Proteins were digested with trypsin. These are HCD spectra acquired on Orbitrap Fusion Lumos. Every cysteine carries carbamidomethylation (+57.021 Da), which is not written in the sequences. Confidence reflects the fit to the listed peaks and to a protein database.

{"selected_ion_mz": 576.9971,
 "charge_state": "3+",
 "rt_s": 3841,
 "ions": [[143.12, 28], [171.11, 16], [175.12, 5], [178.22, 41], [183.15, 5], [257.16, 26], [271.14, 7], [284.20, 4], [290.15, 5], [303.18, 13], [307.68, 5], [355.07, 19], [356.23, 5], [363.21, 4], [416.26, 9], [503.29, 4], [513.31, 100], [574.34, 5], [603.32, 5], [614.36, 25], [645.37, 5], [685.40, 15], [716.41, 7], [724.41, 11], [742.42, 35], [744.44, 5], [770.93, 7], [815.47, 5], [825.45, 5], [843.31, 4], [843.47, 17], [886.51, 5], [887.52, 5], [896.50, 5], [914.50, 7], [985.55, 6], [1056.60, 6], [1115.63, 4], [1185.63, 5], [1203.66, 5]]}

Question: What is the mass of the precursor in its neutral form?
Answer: The value is 1727.969 Da, the product of (m/z − 1.00728) and 3.

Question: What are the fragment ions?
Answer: a2 (143.12); b2 (171.11); y1 (175.12); y5^2+ (257.16); b3 (284.20); internal FAA (290.15); y3 (303.18); y6^2+ (307.68); internal LK(gg) (356.23); y4 (416.26); y5 (513.31); internal LK(gg)FA (574.34); y6 (614.36); y7 (685.40); y8-18 (724.41); y8 (742.42); b6 (744.44); y15-18^2+ (770.93); b7 (815.47); y9-18 (825.45); y9 (843.47); b8 (886.51); y10-18 (896.50); y10 (914.50); y11 (985.55); y12 (1056.60); b11 (1115.63); y13-18 (1185.63); y13 (1203.66)

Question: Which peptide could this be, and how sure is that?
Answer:
1. AVLK(gg)FAAATGATPIAGR, probability 0.99

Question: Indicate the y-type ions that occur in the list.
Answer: y1, y3, y4, y5, y6, y7, y8, y9, y10, y11, y12 and y13.

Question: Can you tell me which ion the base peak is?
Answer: The ion y5 gives the peak at m/z 513.31; it corresponds to the last 5 residues (PIAGR), charge 1+.